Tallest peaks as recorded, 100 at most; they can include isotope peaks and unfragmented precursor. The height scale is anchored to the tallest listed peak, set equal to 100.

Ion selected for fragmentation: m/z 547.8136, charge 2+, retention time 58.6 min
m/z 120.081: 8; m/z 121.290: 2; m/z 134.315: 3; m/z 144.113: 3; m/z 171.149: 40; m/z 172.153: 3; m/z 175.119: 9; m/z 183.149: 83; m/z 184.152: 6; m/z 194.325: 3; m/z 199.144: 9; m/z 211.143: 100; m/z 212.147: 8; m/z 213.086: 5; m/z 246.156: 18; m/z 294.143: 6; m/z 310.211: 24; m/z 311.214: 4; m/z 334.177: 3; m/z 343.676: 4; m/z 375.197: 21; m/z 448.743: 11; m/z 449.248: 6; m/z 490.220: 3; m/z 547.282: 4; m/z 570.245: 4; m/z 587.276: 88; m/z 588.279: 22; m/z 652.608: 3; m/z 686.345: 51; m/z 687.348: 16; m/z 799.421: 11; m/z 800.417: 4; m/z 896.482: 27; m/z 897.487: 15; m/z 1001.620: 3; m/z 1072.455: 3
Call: VVPIVPDEAR, probability 99%
PTMs: none | Elemental formula: C49H83N13O15 | Theoretical neutral mass: 1093.6132 Da | Precursor mass error: -0.5 ppm | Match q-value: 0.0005 | Observed mass: 1093.613 Da | Stretches of unproven order: none
Fragment matches:
175.119  y(1)
246.156  y(2)
375.197  y(3)
490.220  y(4)
587.276  y(5)
294.143  y(5)++
686.345  y(6)
343.676  y(6)++
799.421  y(7)
896.482  y(8)
448.743  y(8)++
199.144  b(2)
570.245  y(5)-NH3
171.149  a(2)
183.149  int PI-CO
211.143  int PI
213.086  int PD
310.211  int VPI
172.153  a(2) 13C
184.152  int PI-CO 13C
212.147  int PI 13C
311.214  int VPI 13C
449.248  y(8)++ 13C
588.279  y(5) 13C
687.348  y(6) 13C
800.417  y(7) 13C
897.487  y(8) 13C

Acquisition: The peptides come from proteins digested with trypsin. Instrument = Q Exactive; fragmentation = HCD.